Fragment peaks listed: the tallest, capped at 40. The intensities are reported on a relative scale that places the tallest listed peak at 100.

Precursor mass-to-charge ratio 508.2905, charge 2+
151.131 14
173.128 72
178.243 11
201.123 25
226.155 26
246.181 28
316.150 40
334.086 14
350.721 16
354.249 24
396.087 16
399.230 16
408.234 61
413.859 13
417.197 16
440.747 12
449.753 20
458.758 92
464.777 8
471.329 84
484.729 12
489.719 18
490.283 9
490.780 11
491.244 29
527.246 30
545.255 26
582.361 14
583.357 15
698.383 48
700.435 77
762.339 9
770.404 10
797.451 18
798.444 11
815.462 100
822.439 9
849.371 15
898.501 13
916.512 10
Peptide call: SLDTQPKKV 99%
Mods: none | Elemental formula: C44H78N12O15 | Error: -4.4 ppm | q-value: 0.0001 | Protein match: Transcription factor E2-alpha (TCF3, P15923) | Taxon: Homo sapiens | Residues whose order the peaks leave open: P6-K7
Peaks accounted for:
ion	m/z
a2+	173.128
b2+	201.123
int(PK)	226.155
y2+	246.181
b3+	316.150
y6++	350.721
int(PKK)	354.249
y7-H2O++	399.230
y7++	408.234
b4+	417.197
b8-H2O++	440.747
b8++	449.753
y8++	464.777
y4+	471.329
b5-H2O+	527.246
b5+	545.255
y5-NH3+	582.361
y6+	700.435
b7+	770.404
y7-H2O+	797.451
y7+	815.462
b8+	898.501

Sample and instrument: Derived from Homo sapiens. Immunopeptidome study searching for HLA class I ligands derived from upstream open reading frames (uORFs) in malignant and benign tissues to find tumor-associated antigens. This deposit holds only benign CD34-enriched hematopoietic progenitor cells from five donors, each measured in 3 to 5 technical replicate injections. Conditions of this sample: material: CD34-enriched hematopoietic progenitor cells from mobilized blood; clinical group: benign (no hematological malignancy); extract: HLA class I peptides (W6/32 immunoaffinity); method: nano-LC-MS/MS, Orbitrap Fusion Lumos, CID, positive. These are peptides measured without any protease digest. The data were collected using CID fragmentation.